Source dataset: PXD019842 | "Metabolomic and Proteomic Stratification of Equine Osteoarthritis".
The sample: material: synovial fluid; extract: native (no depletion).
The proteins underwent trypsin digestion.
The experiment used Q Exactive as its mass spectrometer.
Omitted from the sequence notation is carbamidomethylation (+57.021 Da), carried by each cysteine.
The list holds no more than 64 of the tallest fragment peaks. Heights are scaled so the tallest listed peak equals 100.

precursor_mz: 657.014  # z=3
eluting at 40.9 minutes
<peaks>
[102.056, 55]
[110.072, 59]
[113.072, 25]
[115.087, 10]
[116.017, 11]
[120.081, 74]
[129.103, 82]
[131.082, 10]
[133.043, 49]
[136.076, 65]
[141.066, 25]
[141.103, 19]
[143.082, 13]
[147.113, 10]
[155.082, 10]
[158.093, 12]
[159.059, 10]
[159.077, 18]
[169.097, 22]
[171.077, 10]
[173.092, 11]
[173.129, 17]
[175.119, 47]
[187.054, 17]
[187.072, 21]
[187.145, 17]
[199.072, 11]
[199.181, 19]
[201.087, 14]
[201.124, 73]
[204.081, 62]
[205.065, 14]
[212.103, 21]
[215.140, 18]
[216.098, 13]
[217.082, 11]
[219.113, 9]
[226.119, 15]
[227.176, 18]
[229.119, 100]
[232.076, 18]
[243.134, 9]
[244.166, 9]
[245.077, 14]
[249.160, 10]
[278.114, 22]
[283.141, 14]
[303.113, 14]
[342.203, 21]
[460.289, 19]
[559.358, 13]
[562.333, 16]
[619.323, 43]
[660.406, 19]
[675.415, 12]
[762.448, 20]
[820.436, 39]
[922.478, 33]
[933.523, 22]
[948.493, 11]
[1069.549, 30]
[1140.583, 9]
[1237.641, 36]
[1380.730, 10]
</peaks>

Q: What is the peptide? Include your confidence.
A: VELLYNPAFCSLATSKR
Match confidence: firm
Next best: none close

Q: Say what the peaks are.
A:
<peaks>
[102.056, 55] imm. E
[110.072, 59] none
[113.072, 25] none
[115.087, 10] none
[116.017, 11] none
[120.081, 74] imm. F
[129.103, 82] none
[131.082, 10] none
[133.043, 49] imm. C(cam)
[136.076, 65] imm. Y
[141.066, 25] none
[141.103, 19] none
[143.082, 13] none
[147.113, 10] none
[155.082, 10] none
[158.093, 12] y(1)-NH3
[159.059, 10] none
[159.077, 18] none
[169.097, 22] none
[171.077, 10] none
[173.092, 11] none
[173.129, 17] none
[175.119, 47] y(1)
[187.054, 17] none
[187.072, 21] none
[187.145, 17] none
[199.072, 11] none
[199.181, 19] none
[201.087, 14] none
[201.124, 73] a(2)
[204.081, 62] none
[205.065, 14] none
[212.103, 21] none
[215.140, 18] none
[216.098, 13] none
[217.082, 11] none
[219.113, 9] none
[226.119, 15] none
[227.176, 18] none
[229.119, 100] b(2)
[232.076, 18] none
[243.134, 9] none
[244.166, 9] none
[245.077, 14] none
[249.160, 10] none
[278.114, 22] none
[283.141, 14] int(NPA)
[303.113, 14] none
[342.203, 21] b(3)
[460.289, 19] none
[559.358, 13] none
[562.333, 16] y(5)
[619.323, 43] y(11)^2
[660.406, 19] none
[675.415, 12] y(6)
[762.448, 20] y(7)
[820.436, 39] none
[922.478, 33] y(8)
[933.523, 22] none
[948.493, 11] none
[1069.549, 30] y(9)
[1140.583, 9] y(10)
[1237.641, 36] y(11)
[1380.730, 10] none
</peaks>

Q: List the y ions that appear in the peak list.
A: y1, y5, y6, y7, y8, y9, y10 and y11.

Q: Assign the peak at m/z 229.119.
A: mz=229.119; ion=b(2); description=the first 2 residues (VE), charge 1+